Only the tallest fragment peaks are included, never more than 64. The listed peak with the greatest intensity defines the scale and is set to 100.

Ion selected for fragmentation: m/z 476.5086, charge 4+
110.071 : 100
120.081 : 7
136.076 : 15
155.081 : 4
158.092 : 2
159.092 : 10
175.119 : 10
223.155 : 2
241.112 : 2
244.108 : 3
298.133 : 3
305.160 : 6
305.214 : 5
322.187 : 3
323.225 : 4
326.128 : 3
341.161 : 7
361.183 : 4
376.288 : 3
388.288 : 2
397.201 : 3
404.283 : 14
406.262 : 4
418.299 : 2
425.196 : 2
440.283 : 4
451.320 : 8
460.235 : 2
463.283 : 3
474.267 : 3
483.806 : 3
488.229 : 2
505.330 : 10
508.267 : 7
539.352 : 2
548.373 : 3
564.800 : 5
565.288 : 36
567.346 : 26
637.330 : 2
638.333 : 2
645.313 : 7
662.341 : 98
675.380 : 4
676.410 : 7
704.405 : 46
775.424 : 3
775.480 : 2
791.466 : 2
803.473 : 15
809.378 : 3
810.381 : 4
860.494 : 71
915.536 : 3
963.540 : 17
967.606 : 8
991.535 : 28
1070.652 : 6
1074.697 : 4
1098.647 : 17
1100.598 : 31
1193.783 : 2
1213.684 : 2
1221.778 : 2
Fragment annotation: [(175.119, "y1"), (322.187, "y2"), (508.267, "y3"), (565.288, "y4"), (662.341, "y5"), (775.424, "y6"), (404.283, "b1"), (567.346, "b2"), (704.405, "b3"), (803.473, "b4"), (860.494, "b5"), (991.535, "b6"), (564.800, "b7 2+"), (158.092, "y1-NH3"), (305.160, "y2-NH3"), (645.313, "y5-NH3"), (376.288, "a1"), (539.352, "a2"), (676.410, "a3"), (775.480, "a4"), (963.540, "a6"), (155.081, "internal PG"), (244.108, "internal GW"), (326.128, "internal GMH"), (341.161, "internal PGW"), (425.196, "internal HVGM"), (488.229, "internal PGWF"), (110.071, "immonium H"), (120.081, "immonium F"), (136.076, "immonium Y"), (159.092, "immonium W"), (305.214, "whole tag")]
Ranked matches:
1) [+304.2071]-VYHVGMHIPGWFR (prob. 99%)
Calculated monoisotopic mass: 1902.0048 Da | Bond coverage: 12 of 12 | Neutral mass: 1902.005 Da

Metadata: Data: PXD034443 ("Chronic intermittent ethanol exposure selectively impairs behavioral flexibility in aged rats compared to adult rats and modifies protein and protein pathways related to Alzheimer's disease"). Sample from Rattus norvegicus. Sample conditions: material: hippocampus; time: young adult (8 weeks old at start); tmt mix: ethanol gavage and water gavage rats; fraction: 23. Digestion protease: trypsin. Mass spectrometer used: Q Exactive HF.